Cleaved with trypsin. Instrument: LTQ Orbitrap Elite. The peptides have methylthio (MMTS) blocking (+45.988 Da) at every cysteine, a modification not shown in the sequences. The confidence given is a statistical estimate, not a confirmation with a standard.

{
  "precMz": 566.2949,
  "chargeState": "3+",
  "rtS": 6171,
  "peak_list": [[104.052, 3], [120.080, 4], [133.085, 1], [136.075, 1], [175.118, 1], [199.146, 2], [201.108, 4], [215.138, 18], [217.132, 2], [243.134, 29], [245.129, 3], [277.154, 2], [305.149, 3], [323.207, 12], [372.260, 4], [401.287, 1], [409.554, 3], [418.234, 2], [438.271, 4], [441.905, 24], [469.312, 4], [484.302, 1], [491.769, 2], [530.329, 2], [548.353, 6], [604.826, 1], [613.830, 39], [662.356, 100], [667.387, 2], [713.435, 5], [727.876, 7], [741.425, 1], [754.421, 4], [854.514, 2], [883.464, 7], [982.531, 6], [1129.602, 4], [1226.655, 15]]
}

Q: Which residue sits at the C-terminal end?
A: R = arginine.

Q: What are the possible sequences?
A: LEMPPFVESHELLR [very high]

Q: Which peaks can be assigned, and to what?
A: y(1) = 175.118; y(3) = 401.287; y(4) = 530.329; y(5) = 667.387; y(6) = 754.421; y(7) = 883.464; y(8) = 982.531; y(8)++ = 491.769; y(9) = 1129.602; y(10) = 1226.655; y(10)++ = 613.830; y(11)++ = 662.356; y(11)+++ = 441.905; y(12)++ = 727.876; b(2) = 243.134; y(10)-H2O++ = 604.826; a(2) = 215.138; PF-CO internal = 217.132; PF internal = 245.129; immonium M = 104.052; immonium F = 120.080